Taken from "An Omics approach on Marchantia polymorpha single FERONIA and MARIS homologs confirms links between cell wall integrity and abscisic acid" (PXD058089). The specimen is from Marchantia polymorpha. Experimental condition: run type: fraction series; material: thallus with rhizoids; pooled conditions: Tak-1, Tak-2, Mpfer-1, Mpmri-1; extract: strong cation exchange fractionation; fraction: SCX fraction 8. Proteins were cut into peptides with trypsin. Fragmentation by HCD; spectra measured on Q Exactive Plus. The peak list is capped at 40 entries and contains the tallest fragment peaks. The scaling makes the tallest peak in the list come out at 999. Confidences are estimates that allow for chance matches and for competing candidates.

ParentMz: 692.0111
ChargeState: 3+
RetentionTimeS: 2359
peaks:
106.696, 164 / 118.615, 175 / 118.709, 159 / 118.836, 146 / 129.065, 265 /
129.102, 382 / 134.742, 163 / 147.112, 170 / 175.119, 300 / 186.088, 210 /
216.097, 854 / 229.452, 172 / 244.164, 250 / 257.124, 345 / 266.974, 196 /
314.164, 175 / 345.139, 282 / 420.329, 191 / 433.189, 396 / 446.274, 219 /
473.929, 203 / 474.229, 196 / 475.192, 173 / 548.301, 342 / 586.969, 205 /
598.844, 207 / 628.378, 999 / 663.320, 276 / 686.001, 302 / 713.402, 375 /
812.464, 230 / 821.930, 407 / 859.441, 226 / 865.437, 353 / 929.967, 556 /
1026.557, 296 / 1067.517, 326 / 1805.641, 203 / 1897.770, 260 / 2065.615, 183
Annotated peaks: 147.112 = y1, 548.301 = y6, 663.320 = y7, 859.441 = y9, 821.930 = y15²⁺, 865.437 = y16²⁺, 929.967 = y17²⁺, 216.097 = b2, 345.139 = b3, 129.102 = y1-H2O, 686.001 = precursor-H2O³⁺
Peptide matches:
1. TNESSWERPKPVN(deam)GVSASK (90%)
Modified residues: deamidation on N13 | Calculated mass: 2073.0127 Da | Intensity explained: 36% | Bonds covered: 7 of 18 | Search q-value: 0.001 | Neutral mass: 2073.011 Da